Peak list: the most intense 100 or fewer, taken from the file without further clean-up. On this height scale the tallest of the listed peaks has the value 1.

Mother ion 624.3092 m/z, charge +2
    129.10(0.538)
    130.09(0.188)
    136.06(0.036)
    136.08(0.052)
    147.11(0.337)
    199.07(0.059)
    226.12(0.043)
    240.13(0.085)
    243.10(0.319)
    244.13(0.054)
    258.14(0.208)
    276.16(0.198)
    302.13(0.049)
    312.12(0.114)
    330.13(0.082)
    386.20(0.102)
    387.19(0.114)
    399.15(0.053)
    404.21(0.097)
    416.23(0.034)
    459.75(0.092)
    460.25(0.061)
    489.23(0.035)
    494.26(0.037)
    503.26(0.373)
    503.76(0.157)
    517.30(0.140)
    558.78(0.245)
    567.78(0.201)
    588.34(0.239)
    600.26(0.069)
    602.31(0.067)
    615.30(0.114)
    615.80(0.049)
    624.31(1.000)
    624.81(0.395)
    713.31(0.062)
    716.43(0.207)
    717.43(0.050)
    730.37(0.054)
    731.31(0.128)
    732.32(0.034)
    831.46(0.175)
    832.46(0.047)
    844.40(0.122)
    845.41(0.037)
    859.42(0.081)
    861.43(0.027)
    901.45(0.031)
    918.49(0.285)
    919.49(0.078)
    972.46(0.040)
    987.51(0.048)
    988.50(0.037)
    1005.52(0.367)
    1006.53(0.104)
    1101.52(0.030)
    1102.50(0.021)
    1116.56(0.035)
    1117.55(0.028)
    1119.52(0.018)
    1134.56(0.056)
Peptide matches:
- EKQDTELQEK	0.99
Modified residues: none; Elemental formula: C51H86N14O22; Mass error: -0.2 ppm; Backbone bonds with an ion: 6 of 9; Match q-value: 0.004; Taxon: Homo sapiens; Neutral mass: 1246.604 Da; Peptide ends: one end was not made by the enzyme; Order taken from the database: E1-K2, D4-E6
Peak assignments: 147.11 -> y1+, 276.16 -> y2+, 404.21 -> y3+, 517.30 -> y4+, 258.14 -> b2+, 386.20 -> b3+, 731.31 -> b6+, 844.40 -> b7+, 972.46 -> b8+, 129.10 -> y1-H2O+, 130.09 -> y1-NH3+, 387.19 -> y3-NH3+, 240.13 -> b2-H2O+, 713.31 -> b6-H2O+, 615.30 -> precursor-H2O++, 624.31 -> precursor++, 615.80 -> precursor-H2O++ isotope, 624.81 -> precursor++ isotope, 732.32 -> b6+ isotope, 845.41 -> b7+ isotope

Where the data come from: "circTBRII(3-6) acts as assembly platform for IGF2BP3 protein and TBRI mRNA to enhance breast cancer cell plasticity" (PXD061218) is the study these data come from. The sample derives from Homo sapiens. Experimental condition: strain: MDA-MB-231; material: cell lysate; extract: RNA pull-down with biotinylated antisense probe, on-bead tryptic digest. Proteins were proteolysed with trypsin. Data were collected with HCD fragmentation on Orbitrap Exploris 480.